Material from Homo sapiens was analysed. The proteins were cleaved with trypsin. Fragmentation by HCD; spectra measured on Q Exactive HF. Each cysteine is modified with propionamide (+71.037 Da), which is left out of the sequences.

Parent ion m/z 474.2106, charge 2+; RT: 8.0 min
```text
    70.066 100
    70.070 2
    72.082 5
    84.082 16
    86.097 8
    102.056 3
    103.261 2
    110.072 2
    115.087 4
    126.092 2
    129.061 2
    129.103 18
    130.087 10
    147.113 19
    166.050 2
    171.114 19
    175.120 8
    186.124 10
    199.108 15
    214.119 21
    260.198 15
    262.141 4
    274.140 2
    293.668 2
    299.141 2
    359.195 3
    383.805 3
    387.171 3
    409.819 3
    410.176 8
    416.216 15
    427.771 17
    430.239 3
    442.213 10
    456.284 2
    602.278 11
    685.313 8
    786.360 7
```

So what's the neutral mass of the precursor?
Take the m/z, subtract 1.00728, multiply what remains by 2, and you get 946.407 Da.

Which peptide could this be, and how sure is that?
PTM(+15.99)GEGPDK (99%)

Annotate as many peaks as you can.
147.11 is y1 +K | 262.14 is y2 +D | 359.20 is y3 +P | 416.22 is y4 +G | 602.28 is y6 +GE | 199.11 is b2 +PT | 129.10 is y1-H2O | 130.09 is y1-NH3 | 685.31 is y7-CH4SO | 171.11 is a2 | 442.21 is precursor-CH4SO++ | 70.07 is immonium P | 84.08 is immonium K-NH3 | 102.06 is immonium E

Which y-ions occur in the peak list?
y1, y2, y3, y4 and y6.

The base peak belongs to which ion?
m/z 70.066, ion immonium P, the immonium ion of proline.

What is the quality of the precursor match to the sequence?
Theoretical m/z = 474.2106, thus error = +0.1 ppm.

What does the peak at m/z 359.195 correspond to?
The peak at m/z 359.195 is the ion y3, which here means the last 3 residues (PDK), charge 1+.